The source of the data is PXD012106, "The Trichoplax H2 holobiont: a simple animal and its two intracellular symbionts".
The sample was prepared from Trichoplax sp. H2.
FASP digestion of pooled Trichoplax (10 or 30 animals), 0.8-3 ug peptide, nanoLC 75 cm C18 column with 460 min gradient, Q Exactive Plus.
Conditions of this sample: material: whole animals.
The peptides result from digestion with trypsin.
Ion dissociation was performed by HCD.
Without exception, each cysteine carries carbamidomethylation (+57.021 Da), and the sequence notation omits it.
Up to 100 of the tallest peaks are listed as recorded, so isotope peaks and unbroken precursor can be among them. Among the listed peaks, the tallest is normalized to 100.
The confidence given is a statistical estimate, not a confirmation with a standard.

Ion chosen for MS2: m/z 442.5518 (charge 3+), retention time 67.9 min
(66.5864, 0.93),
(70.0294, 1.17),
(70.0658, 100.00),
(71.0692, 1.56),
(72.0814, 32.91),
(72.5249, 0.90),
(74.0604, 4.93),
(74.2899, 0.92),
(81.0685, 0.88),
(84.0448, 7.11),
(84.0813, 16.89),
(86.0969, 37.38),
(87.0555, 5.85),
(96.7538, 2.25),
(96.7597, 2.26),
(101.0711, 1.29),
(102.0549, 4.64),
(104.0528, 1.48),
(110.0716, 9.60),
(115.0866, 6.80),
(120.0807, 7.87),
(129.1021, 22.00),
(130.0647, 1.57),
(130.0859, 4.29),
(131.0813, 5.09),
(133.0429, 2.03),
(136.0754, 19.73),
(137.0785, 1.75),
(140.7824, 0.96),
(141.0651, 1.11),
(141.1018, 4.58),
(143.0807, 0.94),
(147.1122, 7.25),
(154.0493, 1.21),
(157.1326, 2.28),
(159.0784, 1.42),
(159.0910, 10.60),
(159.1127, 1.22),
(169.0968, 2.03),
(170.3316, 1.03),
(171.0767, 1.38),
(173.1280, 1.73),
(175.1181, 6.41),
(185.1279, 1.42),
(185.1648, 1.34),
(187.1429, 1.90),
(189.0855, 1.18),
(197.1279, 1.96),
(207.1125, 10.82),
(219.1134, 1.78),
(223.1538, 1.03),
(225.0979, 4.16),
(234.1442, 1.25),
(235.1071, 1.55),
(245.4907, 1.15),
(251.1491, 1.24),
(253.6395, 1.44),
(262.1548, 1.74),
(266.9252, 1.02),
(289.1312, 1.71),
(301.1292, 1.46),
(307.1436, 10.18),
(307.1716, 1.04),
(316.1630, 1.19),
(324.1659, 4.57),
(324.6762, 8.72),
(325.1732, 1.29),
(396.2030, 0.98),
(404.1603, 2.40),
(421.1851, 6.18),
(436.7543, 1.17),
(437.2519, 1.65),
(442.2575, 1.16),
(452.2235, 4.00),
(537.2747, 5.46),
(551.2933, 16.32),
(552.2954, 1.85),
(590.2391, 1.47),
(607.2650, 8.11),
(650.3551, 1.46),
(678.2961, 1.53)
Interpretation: VSHLNPAWNCK
Confidence: confident
Modifications: only the fixed ones | Intensity explained: 72% | Bonds covered: 8 of 10 | Residues the ladder does not order: V1-H3
Peak assignments:
y1 147.1122
y1++ 74.0604
y2 307.1436
y3 421.1851
y4 607.2650
y5 678.2961
b3 324.1659
b4 437.2519
b5 551.2933
b6++ 324.6762
y1-H2O 129.1021
y1-NH3 130.0859
y2-H2O 289.1312
y3-NH3 404.1603
y4-NH3 590.2391
b2-H2O 169.0968
b6-NH3++ 316.1630
a2 159.1127
int. HL-CO 223.1538
int. SH 225.0979
int. HL 251.1491
int. WN 301.1292
int. SHLN 452.2235
imm(P) 70.0658
imm(V) 72.0814
imm(K-NH3) 84.0813
imm(L/I) 86.0969
imm(N) 87.0555
imm(H) 110.0716
imm(C(cam)) 133.0429
imm(W) 159.0910
imm(P) isotope 71.0692
b5 isotope 552.2954